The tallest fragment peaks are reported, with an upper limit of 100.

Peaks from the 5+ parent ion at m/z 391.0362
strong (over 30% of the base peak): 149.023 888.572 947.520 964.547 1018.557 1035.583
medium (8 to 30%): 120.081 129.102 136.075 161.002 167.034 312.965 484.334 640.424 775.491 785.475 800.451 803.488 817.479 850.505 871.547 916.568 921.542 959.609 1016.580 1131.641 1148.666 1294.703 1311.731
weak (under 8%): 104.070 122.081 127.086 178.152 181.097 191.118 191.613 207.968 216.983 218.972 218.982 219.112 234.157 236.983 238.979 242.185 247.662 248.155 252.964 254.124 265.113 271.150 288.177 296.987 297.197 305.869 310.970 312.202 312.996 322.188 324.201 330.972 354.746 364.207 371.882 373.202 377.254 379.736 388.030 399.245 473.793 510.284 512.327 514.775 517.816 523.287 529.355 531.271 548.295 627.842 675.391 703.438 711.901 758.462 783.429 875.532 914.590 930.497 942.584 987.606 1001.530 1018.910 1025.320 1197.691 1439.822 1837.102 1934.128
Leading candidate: RNKLKYLAFLRKRMN
Est. probability: 0.99
Mods: none | Chemical formula: C88H151N29O19S | Calculated monoisotopic mass: 1950.1462 Da | Precursor mass error: -0.8 ppm | Share of listed intensity explained: 61% | Bond coverage: 9 of 14 | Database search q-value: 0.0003 | Neutral mass: 1950.145 Da | Order taken from the database: R1-N2, L10-R11, K12-N15
Annotated peaks: 120.081 -> imm. F, 136.075 -> imm. Y, 191.118 -> b3-18^2, 191.613 -> b3-17^2, 219.112 -> internal-AF, 242.185 -> internal-KL, 247.662 -> b4-18^2, 248.155 -> b4-17^2, 254.124 -> b2-17, 271.150 -> b2, 312.202 -> b5-17^2, 322.188 -> y7^3, 399.245 -> b3, 484.334 -> a4, 512.327 -> b4, 531.271 -> y4-17, 548.295 -> y4, 640.424 -> b5, 711.901 -> y11-17^2, 775.491 -> a6, 785.475 -> b6-18, 800.451 -> y6-17, 803.488 -> b6, 817.479 -> y6, 888.572 -> a7, 916.568 -> b7, 947.520 -> y7-17, 959.609 -> a8, 964.547 -> y7, 987.606 -> b8, 1018.557 -> y8-17, 1035.583 -> y8, 1131.641 -> y9-17, 1148.666 -> y9, 1294.703 -> y10-17, 1311.731 -> y10, 1439.822 -> y11

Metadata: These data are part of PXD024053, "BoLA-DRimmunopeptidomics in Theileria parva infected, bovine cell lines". Species of origin: Bos taurus. Cell lysis, BoLA-I depletion then BoLA-DR immunoaffinity capture (ILA-21), acid elution, RP-HPLC fractionation with odd/even pooling; nanoLC-MS/MS on PepMap C18, HCD top20 on Orbitrap Fusion Lumos or Q Exactive HF-X. Measurement was carried out with no protease digestion.